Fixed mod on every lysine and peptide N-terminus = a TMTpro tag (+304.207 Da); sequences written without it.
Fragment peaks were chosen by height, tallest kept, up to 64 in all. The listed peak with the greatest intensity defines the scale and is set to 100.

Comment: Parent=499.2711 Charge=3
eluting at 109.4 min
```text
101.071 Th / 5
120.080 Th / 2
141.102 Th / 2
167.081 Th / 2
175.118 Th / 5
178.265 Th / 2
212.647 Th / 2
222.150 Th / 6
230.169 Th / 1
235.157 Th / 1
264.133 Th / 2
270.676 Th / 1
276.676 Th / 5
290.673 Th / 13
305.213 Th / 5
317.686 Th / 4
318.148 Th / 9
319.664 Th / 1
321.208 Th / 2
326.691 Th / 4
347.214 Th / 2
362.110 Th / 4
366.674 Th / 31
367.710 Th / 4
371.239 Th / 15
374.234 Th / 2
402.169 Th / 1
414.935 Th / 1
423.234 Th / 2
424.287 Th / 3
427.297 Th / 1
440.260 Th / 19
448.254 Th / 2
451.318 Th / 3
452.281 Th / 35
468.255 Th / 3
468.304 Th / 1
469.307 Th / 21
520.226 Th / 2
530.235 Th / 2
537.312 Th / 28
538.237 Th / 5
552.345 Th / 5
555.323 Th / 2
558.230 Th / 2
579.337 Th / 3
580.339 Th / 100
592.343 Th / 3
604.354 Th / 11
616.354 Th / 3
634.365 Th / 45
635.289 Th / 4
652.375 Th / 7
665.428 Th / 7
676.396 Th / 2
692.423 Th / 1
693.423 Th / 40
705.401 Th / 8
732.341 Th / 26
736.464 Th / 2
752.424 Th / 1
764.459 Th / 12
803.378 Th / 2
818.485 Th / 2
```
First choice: FQLAPPS[Phospho]PVR
Confidence: confident, 99%
Runners-up: none in contention
Monoisotopic mass: 1494.7921 Da
Error: -0.4 ppm
Intensity explained: 78%
Labelled peaks:
* 175.118 = y1
* 371.239 = y3
* 538.237 = y4
* 635.289 = y5
* 318.148 = y5^2
* 732.341 = y6
* 366.674 = y6^2
* 803.378 = y7
* 452.281 = b1
* 580.339 = b2
* 693.423 = b3
* 764.459 = b4
* 440.260 = y4-98
* 520.226 = y4-18
* 537.312 = y5-98
* 634.365 = y6-98
* 317.686 = y6-98^2
* 705.401 = y7-98
* 818.485 = y8-98
* 676.396 = b3-17
* 424.287 = a1
* 552.345 = a2
* 665.428 = a3
* 736.464 = a4
* 362.110 = internal PPS[Phospho]
* 558.230 = internal PPS[Phospho]PV
* 101.071 = imm Q
* 120.080 = imm F
* 305.213 = whole tag

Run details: Conditions of this sample: fraction: 1. Peptides were generated by digestion with trypsin. Fragmentation method: HCD.